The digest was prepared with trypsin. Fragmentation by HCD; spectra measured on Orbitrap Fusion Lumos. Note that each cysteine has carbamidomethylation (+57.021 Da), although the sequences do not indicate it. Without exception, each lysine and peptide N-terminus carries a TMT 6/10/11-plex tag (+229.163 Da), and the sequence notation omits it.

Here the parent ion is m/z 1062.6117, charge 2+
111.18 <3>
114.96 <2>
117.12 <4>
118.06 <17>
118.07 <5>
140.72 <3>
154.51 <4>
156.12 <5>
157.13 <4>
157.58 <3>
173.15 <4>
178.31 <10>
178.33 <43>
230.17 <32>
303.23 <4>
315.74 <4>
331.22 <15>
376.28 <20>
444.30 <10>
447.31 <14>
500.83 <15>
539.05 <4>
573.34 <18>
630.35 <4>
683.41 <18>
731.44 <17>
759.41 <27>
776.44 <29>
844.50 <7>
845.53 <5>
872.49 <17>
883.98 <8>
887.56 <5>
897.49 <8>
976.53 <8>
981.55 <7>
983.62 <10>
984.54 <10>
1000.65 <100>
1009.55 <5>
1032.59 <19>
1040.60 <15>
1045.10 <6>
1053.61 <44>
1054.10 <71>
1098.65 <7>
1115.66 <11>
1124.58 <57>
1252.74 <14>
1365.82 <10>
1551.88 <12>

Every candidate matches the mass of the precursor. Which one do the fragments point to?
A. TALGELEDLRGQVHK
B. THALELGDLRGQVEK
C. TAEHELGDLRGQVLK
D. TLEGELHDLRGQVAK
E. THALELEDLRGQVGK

Best fit: D
Matches (b and y ions) = 3 for A, 3 for B, 3 for C, 18 for D and 3 for E.

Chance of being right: 99%
Ion assignments: y1 376.28 | y2 447.31 | y6 887.56 | y7 1000.65 | y7++ 500.83 | y8 1115.66 | y9 1252.74 | y10 1365.82 | y10++ 683.41 | y12 1551.88 | y12++ 776.44 | b1 331.22 | b2 444.30 | b3 573.34 | b5 759.41 | b6 872.49 | b7 1009.55 | b8 1124.58 | y7-NH3 983.62 | y8-NH3 1098.65 | a1 303.23 | a6 844.50 | precursor-H2O++ 1053.61 | precursor-NH3++ 1054.10 | cleaved tag 230.17